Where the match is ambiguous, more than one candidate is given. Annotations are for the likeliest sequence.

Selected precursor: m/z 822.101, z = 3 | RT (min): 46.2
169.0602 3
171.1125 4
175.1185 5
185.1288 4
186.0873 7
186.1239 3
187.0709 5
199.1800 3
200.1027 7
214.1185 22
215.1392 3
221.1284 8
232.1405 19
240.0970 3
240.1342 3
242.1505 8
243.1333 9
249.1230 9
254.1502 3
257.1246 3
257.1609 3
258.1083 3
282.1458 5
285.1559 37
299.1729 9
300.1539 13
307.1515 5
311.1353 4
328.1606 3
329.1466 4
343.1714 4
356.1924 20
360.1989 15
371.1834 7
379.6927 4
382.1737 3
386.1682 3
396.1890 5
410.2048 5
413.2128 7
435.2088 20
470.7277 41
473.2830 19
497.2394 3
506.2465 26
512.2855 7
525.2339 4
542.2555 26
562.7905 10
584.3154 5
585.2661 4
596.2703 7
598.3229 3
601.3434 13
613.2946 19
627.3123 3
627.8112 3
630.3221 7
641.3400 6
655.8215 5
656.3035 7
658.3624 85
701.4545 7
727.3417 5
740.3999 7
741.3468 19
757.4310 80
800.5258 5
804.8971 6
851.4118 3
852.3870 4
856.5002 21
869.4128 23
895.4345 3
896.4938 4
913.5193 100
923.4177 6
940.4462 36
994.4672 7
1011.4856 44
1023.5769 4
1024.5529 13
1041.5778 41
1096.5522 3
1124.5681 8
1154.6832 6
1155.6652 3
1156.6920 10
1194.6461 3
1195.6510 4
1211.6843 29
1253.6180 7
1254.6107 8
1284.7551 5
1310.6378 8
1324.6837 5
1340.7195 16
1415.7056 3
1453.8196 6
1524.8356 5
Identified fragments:
ion	m/z
y9	913.5193
y6	658.3624
y7	757.4310
b11	1011.4856
y10	1041.5778
b3	285.1559
b10	940.4462
y12	1211.6843
b6	542.2555
b9	869.4128
b2	214.1185
y8	856.5002
b4	356.1924
y2	232.1405
b8	741.3468
y4	473.2830
b7	613.2946
y13	1340.7195
y3	360.1989
int. LEG	300.1539
y10-NH3	1024.5529
y5	601.3434
int. LE	243.1333
int. GLQ	299.1729
b12	1124.5681
int. LQ	242.1505
b13 13C	1254.6107
b14	1310.6378
int. QG	186.0873
b13	1253.6180
b5	413.2128
b11-NH3	994.4672
y7-NH3	740.3999
int. AQ	200.1027
y6-NH3	641.3400
y14	1453.8196
b10-NH3	923.4177
int. GE	187.0709
y1	175.1185
int. LEG-H2O	282.1458
y5-NH3	584.3154
y15	1524.8356
int. EAQ-H2O	311.1353
y3-NH3	343.1714
y12-NH3 13C	1195.6510
int. EAQ	329.1466
int. AL	185.1288
b9-NH3	852.3870
int. GL	171.1125
y9-NH3	896.4938
a3	257.1609
y12-NH3	1194.6461
int. LE-CO	215.1392
int. AGE	258.1083
a2	186.1239
int. GE-H2O	169.0602
int. GEAQ	386.1682
int. AQQ	328.1606
int. AGE-H2O	240.0970
int. QQ	257.1246
Peptide matches:
1) (+57.02)-VGAAGEAQQAALEGLQGVVGQLQGR	0.40
Neutral mass: 2463.281 Da

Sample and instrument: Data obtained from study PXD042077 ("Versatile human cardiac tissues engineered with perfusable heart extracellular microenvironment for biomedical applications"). Sampled organism(s): Sus scrofa domesticus. Digest: trypsin. Precursors were fragmented using HCD; instrument: Q Exactive HF.